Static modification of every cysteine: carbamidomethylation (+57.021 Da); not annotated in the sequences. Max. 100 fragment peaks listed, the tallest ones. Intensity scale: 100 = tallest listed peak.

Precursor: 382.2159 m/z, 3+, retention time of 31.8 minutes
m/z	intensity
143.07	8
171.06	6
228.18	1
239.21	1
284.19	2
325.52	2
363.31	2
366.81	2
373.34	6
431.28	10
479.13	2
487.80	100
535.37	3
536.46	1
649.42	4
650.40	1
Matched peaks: 487.80 (y8^2+) | 431.28 (y7^2+) | 143.07 (a2) | 373.34 (y3-NH3) | 171.06 (b2) | 535.37 (y9-H2O^2+) | 325.52 (y8^3+)
First choice: GLLEVDKQSR (0.90)
Molecular formula: C48H85N15O17
Theoretical neutral mass: 1143.6248 Da
Matched intensity: 89%
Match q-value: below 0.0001
Precursor neutral mass: 1143.626 Da
Order not fixed by the main ion series: G1-L2, E4-R10

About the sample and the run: Organism of origin: Staphylococcus aureus subsp. aureus str. Newman. Experimental condition: strain: Newman; material: cells; medium: chemically defined medium without methionine; treatment: methionine addition after methionine deprivation; dose: 10 mM methionine; time: 240 min after methionine addition; method: Orbitrap Elite, label-free. Digestion of the proteins employed trypsin. MS/MS fragmentation: CID. Expect fragment mass errors of up to 0.5 m/z.